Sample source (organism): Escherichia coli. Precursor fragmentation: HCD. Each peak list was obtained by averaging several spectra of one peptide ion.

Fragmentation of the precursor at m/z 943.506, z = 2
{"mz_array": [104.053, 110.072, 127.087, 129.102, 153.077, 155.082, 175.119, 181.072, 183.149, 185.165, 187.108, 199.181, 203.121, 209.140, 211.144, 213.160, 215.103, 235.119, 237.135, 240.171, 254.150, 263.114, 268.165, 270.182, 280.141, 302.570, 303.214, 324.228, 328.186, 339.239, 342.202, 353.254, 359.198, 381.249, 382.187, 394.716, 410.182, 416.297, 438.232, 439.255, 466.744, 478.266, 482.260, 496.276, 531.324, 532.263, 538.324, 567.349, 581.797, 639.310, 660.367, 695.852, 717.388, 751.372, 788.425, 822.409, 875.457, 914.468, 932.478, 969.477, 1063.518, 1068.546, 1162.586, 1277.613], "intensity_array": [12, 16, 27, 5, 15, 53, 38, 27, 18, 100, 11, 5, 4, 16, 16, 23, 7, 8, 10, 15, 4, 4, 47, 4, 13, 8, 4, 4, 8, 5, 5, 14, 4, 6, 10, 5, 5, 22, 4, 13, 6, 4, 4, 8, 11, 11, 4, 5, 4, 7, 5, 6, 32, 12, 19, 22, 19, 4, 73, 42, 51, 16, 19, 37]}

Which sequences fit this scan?
LVGP[+15.9949]LIDVMGSAGEDLKR, 0.99

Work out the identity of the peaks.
[(175.119, "y1"), (303.214, "y2"), (416.297, "y3"), (531.324, "y4"), (660.367, "y5"), (717.388, "y6"), (788.425, "y7"), (875.457, "y8"), (932.478, "y9"), (466.744, "y9^2"), (1063.518, "y10"), (532.263, "y10^2"), (1162.586, "y11"), (581.797, "y11^2"), (1277.613, "y12"), (639.310, "y12^2"), (695.852, "y13^2"), (213.160, "b2"), (270.182, "b3"), (914.468, "y9-H2O"), (185.165, "a2"), (187.108, "int(DV-CO)"), (215.103, "int(DV)"), (328.186, "int(IDV)"), (342.202, "int(LID)"), (104.053, "immonium M")]